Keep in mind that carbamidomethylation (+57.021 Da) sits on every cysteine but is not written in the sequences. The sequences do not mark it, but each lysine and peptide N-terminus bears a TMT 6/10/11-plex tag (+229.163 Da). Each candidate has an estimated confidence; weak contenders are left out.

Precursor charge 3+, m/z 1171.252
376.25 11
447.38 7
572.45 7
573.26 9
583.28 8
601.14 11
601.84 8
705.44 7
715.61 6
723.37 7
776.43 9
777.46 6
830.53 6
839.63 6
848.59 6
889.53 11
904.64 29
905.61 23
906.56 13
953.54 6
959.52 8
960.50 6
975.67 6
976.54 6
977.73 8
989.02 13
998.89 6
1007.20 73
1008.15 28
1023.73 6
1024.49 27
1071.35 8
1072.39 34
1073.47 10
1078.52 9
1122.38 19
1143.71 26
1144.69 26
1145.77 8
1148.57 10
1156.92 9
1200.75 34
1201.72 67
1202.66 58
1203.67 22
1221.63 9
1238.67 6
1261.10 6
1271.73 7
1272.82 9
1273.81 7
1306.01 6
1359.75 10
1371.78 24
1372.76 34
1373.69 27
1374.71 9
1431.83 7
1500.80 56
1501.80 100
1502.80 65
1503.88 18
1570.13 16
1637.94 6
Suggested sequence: GADEEVELEGLEPQDLEASAGPAAGAAEEAK, near certain, 99%
Chemical formula: C143[13C]8H241N35[15N]2O58 | Calculated monoisotopic mass: 3510.7255 Da | Intensity explained: 37% | Bond coverage: 16 of 30 | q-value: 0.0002 | From protein: Zinc finger and BTB domain-containing protein 10 (ZBTB10, Q96DT7) | Protein positions: 62-92 | Protein's organism: Homo sapiens
Marked peaks:
376.25 11 y1
447.38 7 y2
572.45 7 y10 2+
573.26 9 unknown
583.28 8 unknown
601.14 11 y11 2+
601.84 8 unknown
705.44 7 y4
715.61 6 y14 2+
723.37 7 unknown
776.43 9 y5
777.46 6 y5 isotope
830.53 6 b6
839.63 6 unknown
848.59 6 unknown
889.53 11 unknown
904.64 29 y7
905.61 23 unknown
906.56 13 unknown
953.54 6 unknown
959.52 8 b7
960.50 6 unknown
975.67 6 y8
976.54 6 unknown
977.73 8 b16 2+
989.02 13 unknown
998.89 6 unknown
1007.20 73 unknown
1008.15 28 unknown
1023.73 6 unknown
1024.49 27 unknown
1071.35 8 y20 2+
1072.39 34 unknown
1073.47 10 unknown
1078.52 9 unknown
1122.38 19 unknown
1143.71 26 y10
1144.69 26 unknown
1145.77 8 unknown
1148.57 10 unknown
1156.92 9 b20 2+
1200.75 34 y11
1201.72 67 b9
1202.66 58 b9 isotope
1203.67 22 unknown
1221.63 9 unknown
1238.67 6 unknown
1261.10 6 unknown
1271.73 7 y12
1272.82 9 unknown
1273.81 7 unknown
1306.01 6 unknown
1359.75 10 b26-H2O 2+
1371.78 24 b11
1372.76 34 unknown
1373.69 27 unknown
1374.71 9 unknown
1431.83 7 unknown
1500.80 56 b12
1501.80 100 unknown
1502.80 65 unknown
1503.88 18 unknown
1570.13 16 unknown
1637.94 6 unknown

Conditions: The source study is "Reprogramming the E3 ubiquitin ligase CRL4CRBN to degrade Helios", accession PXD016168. Sample species: Homo sapiens. The sample: run type: fraction series; strain: Jurkat; material: cells; health: T-cell acute lymphoblastic leukemia cell line; time: 4 hours; tmt channels: vehicle (DMSO) x3, ALV1 1 µM, ALV2 1 µM; fraction: 21. The protease here was trypsin. Instrument = Orbitrap Fusion Lumos; fragmentation = CID. Low-resolution MS/MS; allow 0.5 m/z on fragment masses.